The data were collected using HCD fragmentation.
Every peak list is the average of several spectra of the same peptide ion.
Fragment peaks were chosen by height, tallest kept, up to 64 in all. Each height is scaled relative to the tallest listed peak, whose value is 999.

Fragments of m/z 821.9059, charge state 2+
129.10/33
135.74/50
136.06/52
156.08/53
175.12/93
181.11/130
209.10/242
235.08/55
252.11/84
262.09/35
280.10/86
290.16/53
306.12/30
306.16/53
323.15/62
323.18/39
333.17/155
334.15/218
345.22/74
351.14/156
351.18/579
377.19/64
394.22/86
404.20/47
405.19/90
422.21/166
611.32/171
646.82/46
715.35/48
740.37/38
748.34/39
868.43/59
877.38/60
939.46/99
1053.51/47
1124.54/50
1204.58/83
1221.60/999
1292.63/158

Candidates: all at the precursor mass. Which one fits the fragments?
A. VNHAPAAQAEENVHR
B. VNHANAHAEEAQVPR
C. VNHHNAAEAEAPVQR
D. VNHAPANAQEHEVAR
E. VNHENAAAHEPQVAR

Option D.

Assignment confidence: 0.99
Peak labels:
y1	175.12
y3	345.22
y5	611.32
y6	740.37
y7	868.43
y8	939.46
y9	1053.51
y10	1124.54
y11	1221.60
y12	1292.63
y12^2	646.82
y13^2	715.35
b3	351.18
b4	422.21
y11-17	1204.58
b3-18	333.17
b3-17	334.15
b4-18	404.20
b4-17	405.19
a3	323.18
a4	394.22
HA-28 internal	181.11
HA internal	209.10
NH internal	252.11
HAP internal	306.16
NHA internal	323.15
HAPA internal	377.19